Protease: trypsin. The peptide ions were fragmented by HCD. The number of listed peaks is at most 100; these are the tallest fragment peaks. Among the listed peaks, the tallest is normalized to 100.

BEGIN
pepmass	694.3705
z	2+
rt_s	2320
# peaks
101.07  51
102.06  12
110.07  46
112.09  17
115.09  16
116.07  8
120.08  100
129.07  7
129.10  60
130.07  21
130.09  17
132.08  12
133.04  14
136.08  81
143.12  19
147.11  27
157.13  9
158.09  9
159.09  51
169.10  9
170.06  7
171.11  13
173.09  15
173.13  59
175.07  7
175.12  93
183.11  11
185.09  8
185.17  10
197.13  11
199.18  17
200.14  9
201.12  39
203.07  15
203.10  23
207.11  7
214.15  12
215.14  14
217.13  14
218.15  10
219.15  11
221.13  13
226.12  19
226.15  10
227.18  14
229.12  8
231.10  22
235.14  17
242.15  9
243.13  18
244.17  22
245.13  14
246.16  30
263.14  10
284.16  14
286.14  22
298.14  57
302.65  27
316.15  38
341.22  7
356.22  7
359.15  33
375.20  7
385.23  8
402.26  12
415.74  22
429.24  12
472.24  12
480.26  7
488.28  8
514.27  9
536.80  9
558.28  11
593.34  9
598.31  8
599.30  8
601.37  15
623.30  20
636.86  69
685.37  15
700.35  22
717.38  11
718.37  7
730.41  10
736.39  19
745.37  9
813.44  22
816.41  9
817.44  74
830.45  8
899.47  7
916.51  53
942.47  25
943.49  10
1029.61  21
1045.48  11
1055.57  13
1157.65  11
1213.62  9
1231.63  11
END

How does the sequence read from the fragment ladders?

Precursor record: m/z 694.3705 | charge 2+ | neutral mass 1386.726 Da.

y series, reading in from the C-terminus, initial value water plus a proton (19.018):
y1 175.12: +156.10 = R
y2 246.16: +71.04 = A
y3 375.20: +129.04 = E
y4 488.28: +113.08 = L/I
y5 601.37: +113.09 = L/I
y6 730.41: +129.04 = E
y7 817.44: +87.03 = S
y8 916.51: +99.07 = V
y9 1029.61: +113.10 = L/I
Subtract the last y ion from the whole peptide (MH+): 358.12 = an unresolved gap

b-ion series, N-terminus onward, starting at 1.007 (a proton):
b2 231.10: +230.09 = a gap that fits E + T, or M + V (order open)
b3 359.15: +128.05 = Q
b4 472.24: +113.09 = L/I
b? 1213.62: +741.38 = an unresolved gap
From the last b ion to the whole peptide (MH+, less water): 156.10 = R

These singly charged ions give only part of the sequence: [230.09 Da]QLVSELLEAR. Any L could be I.

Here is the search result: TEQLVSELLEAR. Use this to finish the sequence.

230.09 = TE (calculated 230.090)
The peptide's calculated mass is 1386.735 Da.

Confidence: 90%
What each peak is: 175.12 -> y1; 246.16 -> y2; 375.20 -> y3; 488.28 -> y4; 601.37 -> y5; 730.41 -> y6; 817.44 -> y7; 916.51 -> y8; 1029.61 -> y9; 1157.65 -> y10; 231.10 -> b2; 359.15 -> b3; 472.24 -> b4; 1213.62 -> b11; 158.09 -> y1-NH3; 899.47 -> y8-NH3; 203.10 -> a2; 685.37 -> precursor-H2O²⁺; 341.22 -> int QLV; 356.22 -> int ELL; 101.07 -> immonium Q; 102.06 -> immonium E; 112.09 -> immonium R-NH3
Likely interfering peptide: DSLLELWEARR (2+, m/z 694.37): 203.07 -> b2; 316.15 -> b3; 402.26 -> y3; 558.28 -> b5; 717.38 -> y5